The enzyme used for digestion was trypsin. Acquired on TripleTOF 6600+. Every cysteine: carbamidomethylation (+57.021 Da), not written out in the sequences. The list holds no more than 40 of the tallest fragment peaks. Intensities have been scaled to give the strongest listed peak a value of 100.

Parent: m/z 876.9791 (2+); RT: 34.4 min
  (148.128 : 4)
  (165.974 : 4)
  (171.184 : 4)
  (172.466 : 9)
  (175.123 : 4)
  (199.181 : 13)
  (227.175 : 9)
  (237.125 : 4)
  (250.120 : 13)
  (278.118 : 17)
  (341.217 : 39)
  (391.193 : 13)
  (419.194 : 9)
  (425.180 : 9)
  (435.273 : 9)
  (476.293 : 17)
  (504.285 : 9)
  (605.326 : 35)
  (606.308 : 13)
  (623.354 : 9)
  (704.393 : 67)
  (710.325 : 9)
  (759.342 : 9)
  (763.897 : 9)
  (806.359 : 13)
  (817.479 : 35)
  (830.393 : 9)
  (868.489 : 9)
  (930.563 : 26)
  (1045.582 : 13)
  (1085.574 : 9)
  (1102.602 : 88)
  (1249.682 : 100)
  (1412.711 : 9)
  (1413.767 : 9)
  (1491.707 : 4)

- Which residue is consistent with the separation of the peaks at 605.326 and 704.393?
  The residue mass of valine (V) is 99.068, which matches the gap of 99.067.

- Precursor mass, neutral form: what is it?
  The neutral mass is 1751.944 Da, from (m/z − 1.00728) × 2.

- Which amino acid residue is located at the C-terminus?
  Lysine, i.e. K.

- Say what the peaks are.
  605.326 = y(6), 704.393 = y(7) +V, 817.479 = y(8) +I, 930.563 = y(9) +L, 1045.582 = y(10) +D, 1102.602 = y(11) +G, 1249.682 = y(12) +F, 763.897 = y(14)(2+) +NY, 227.175 = b(2) +LL, 341.217 = b(3) +N, 504.285 = b(4) +Y, 1085.574 = y(11)-NH3, 199.181 = a(2), 425.180 = int(NYF)

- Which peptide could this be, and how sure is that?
  LLNYFGDLIVNGSSIK
Estimated confidence: 0.99

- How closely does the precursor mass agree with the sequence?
  The error is -1.2 ppm, given a calculated m/z of 876.9802.

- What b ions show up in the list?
  b2, b3 and b4.

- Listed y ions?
  y6, y7, y8, y9, y10, y11, y12 and y14.